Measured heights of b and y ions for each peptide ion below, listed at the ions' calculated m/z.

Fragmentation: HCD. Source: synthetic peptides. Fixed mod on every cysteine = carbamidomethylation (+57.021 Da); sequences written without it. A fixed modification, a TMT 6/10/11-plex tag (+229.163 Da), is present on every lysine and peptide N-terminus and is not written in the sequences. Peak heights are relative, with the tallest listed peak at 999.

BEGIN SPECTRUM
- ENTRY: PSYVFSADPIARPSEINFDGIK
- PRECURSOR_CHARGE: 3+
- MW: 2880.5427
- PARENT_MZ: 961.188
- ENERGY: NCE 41
327.223; 30 "b1"
376.276; 749 "y1"
414.255; 450 "b2"
489.360; 70 "y2"
546.381; 999 "y3"
577.318; 599 "b3"
661.408; 110 "y4"
676.387; 440 "b4"
752.920; 10 "y11++"
767.417; 20 "b12++"
788.438; 20 "y12++"
808.477; 60 "y5"
823.455; 180 "b5"
844.980; 10 "y13++"
893.507; 509 "y14++"
910.487; 100 "b6"
922.520; 70 "y6"
981.524; 50 "b7"
1035.604; 40 "y7"
1096.551; 460 "b8"
1306.688; 20 "b10"
1348.731; 80 "y10"
1630.879; 40 "b13"
END SPECTRUM

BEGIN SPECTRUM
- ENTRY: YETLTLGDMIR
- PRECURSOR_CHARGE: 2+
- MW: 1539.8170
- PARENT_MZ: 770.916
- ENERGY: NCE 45
175.119; 999 "y1"
288.203; 120 "y2"
393.234; 320 "b1"
403.215; 10 "y7++"
419.243; 789 "y3"
522.276; 420 "b2"
534.270; 50 "y4"
591.292; 70 "y5"
623.324; 380 "b3"
704.376; 40 "y6"
736.408; 190 "b4"
805.424; 30 "y7"
837.456; 140 "b5"
918.508; 30 "y8"
950.540; 10 "b6"
1007.561; 20 "b7"
1019.555; 30 "y9"
1122.588; 80 "b8"
1148.598; 20 "y10"
END SPECTRUM

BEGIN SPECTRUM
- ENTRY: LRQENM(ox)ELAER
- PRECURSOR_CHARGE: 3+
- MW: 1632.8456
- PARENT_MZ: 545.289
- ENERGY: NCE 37
175.119; 999 "y1"
244.645; 20 "y4++"
250.181; 160 "b2++"
304.162; 90 "y2"
314.211; 50 "b3++"
343.254; 90 "b1"
375.199; 350 "y3"
378.732; 250 "b4++"
435.753; 190 "b5++"
488.283; 509 "y4"
499.355; 90 "b2"
509.271; 100 "b6++"
573.792; 260 "b7++"
617.325; 290 "y5"
630.334; 150 "b8++"
665.853; 120 "b9++"
730.374; 80 "b10++"
756.457; 30 "b4"
764.361; 20 "y6"
870.500; 20 "b5"
878.404; 20 "y7"
END SPECTRUM

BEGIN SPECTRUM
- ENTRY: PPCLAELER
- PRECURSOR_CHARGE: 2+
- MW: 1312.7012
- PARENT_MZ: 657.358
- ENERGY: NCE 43
175.119; 999 "y1"
304.162; 100 "y2"
327.223; 70 "b1"
417.246; 340 "y3"
546.288; 40 "y4"
584.306; 290 "b3"
617.325; 70 "y5"
697.390; 210 "b4"
730.409; 70 "y6"
768.428; 190 "b5"
890.440; 40 "y7"
897.470; 250 "b6"
987.493; 220 "y8"
1010.554; 30 "b7"
END SPECTRUM

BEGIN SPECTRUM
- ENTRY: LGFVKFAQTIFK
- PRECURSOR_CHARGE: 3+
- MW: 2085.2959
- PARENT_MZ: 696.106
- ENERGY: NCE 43
343.254; 629 "b1"
376.276; 999 "y1"
400.276; 470 "b2"
502.339; 490 "b5++"
523.344; 959 "y2"
547.344; 539 "b3"
575.873; 370 "b6++"
611.392; 340 "b7++"
636.428; 310 "y3"
646.413; 300 "b4"
675.421; 480 "b8++"
720.953; 100 "y8++"
725.945; 350 "b9++"
737.476; 360 "y4"
770.487; 60 "y9++"
782.487; 90 "b10++"
844.021; 40 "y10++"
856.021; 40 "b11++"
865.534; 180 "y5"
872.532; 150 "y11++"
936.572; 200 "y6"
1003.670; 40 "b5"
1083.640; 170 "y7"
1150.739; 40 "b6"
1221.776; 50 "b7"
1349.835; 20 "b8"
1450.882; 10 "b9"
END SPECTRUM